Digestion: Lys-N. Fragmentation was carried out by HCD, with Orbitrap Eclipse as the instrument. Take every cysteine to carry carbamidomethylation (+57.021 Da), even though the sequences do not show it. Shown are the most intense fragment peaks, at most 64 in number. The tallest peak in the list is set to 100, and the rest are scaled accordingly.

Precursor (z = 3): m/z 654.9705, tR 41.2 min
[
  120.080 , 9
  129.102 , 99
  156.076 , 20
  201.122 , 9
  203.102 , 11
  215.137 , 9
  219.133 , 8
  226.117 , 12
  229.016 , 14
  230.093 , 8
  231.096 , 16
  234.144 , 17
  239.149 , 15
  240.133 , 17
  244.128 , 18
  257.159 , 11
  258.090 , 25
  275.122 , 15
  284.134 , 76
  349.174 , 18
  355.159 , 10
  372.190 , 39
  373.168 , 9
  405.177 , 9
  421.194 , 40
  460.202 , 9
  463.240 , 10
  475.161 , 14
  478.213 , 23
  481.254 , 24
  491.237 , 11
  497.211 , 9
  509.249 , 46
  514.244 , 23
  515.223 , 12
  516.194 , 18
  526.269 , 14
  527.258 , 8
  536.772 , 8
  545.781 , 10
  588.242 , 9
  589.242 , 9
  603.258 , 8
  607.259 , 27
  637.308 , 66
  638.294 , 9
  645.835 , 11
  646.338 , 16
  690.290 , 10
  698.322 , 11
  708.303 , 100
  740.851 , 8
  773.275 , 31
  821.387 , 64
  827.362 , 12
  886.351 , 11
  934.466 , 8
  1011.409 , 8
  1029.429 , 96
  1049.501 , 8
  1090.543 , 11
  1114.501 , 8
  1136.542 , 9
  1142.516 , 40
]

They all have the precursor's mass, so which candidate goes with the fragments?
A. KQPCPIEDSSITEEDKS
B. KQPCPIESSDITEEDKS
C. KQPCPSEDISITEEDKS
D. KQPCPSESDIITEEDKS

KQPCPSESDIITEEDKS, candidate D. b and y ions matched in the spectrum: 9 for A, 9 for B, 12 for C and 16 for D.

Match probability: 0.99
Matched peaks: b2-H2O²⁺ = 120.080, int(IT) = 215.137, int(QP) = 226.117, int(PC-CO) = 230.093, y4-NH3²⁺ = 231.096, y2 = 234.144, b2-H2O = 239.149, b2-NH3 = 240.133, int(DK) = 244.128, b2 = 257.159, int(PC) = 258.090, y3 = 349.174, int(EDK-H2O) = 355.159, int(EDK) = 373.168, b7-H2O²⁺ = 405.177, y4-H2O = 460.202, y4 = 478.213, b4-NH3 = 497.211, b4 = 514.244, b9²⁺ = 515.223, int(PSESD) = 516.194, y5-H2O = 589.242, y5 = 607.259, y6-H2O = 690.290, b6 = 698.322, y6 = 708.303, y7 = 821.387, b7 = 827.362, y8 = 934.466, b9-H2O = 1011.409, b9 = 1029.429, y9 = 1049.501, y10 = 1136.542, b10 = 1142.516